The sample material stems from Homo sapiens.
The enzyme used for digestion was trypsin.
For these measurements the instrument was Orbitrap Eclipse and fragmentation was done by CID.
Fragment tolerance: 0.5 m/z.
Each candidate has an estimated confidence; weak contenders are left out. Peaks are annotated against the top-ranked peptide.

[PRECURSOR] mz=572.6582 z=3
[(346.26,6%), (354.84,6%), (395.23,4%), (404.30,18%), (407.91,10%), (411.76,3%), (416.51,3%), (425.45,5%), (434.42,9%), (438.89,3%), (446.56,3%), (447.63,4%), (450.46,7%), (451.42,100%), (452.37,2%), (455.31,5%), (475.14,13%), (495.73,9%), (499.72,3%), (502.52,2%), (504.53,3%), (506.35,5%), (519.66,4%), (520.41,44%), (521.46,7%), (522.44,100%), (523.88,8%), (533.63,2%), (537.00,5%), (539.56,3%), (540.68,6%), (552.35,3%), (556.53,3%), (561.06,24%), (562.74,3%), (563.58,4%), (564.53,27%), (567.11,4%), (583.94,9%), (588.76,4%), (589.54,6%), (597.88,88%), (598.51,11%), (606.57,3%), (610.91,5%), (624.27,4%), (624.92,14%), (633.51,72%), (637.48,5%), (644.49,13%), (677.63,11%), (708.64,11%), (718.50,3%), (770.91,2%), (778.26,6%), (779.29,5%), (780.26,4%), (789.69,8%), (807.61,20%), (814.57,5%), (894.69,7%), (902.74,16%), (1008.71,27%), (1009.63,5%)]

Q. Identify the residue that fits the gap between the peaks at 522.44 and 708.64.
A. For a gap of 186.20, the match is tryptophan (W), with residue mass 186.08.

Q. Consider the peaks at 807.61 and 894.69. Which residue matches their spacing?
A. Between the peaks lies a gap of 87.08, matching serine (S), for which the residue mass is 87.03.

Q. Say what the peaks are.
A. 451.42 y1; 522.44 y2; 708.64 y3; 537.00 y6(2+); 434.42 b1; 644.49 b3; 807.61 b4; 404.30 b4(2+); 894.69 b5; 1008.71 b6; 597.88 b7(2+); 633.51 b8(2+); 504.53 y2-18; 452.37 y1 M+1; 1009.63 b6 M+1

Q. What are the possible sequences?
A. {"(+304.21)-EPLYSNWAK(+304.21)": 0.99}

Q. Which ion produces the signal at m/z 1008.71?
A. The ion at m/z 1008.71 is b6, corresponding to the first 6 residues (EPLYSN), charge 1+.